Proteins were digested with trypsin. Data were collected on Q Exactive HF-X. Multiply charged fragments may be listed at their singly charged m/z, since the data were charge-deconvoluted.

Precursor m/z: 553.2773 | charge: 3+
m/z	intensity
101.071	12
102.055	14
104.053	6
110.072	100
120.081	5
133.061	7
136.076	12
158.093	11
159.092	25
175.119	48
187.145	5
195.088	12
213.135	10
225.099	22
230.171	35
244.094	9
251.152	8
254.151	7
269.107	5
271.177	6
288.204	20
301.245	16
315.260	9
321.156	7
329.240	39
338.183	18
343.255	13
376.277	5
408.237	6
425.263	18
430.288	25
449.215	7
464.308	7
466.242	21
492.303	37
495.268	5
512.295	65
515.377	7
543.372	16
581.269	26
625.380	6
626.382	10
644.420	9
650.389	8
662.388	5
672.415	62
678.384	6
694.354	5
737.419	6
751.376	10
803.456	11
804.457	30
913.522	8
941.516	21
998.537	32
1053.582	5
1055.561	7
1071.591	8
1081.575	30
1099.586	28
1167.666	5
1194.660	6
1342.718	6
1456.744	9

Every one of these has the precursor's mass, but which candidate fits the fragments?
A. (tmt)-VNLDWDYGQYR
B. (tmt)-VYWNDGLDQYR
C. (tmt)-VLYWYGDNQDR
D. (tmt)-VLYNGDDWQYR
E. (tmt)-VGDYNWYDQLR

(tmt)-VYWNDGLDQYR (B). Matched b and y ions per candidate: 4 for A, 9 for B, 2 for C, 4 for D and 4 for E.

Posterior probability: 99%
Ions assigned:
ion	m/z
y1	175.12
y2	338.18
y3	466.24
y4	581.27
y5	694.35
y6	751.38
b1	329.24
b2	492.30
b3	678.38
y1-NH3	158.09
y2-NH3	321.16
y3-NH3	449.22
a1	301.25
a2	464.31
a3	650.39
Q immonium	101.07
Y immonium	136.08
W immonium	159.09
intact tag	230.17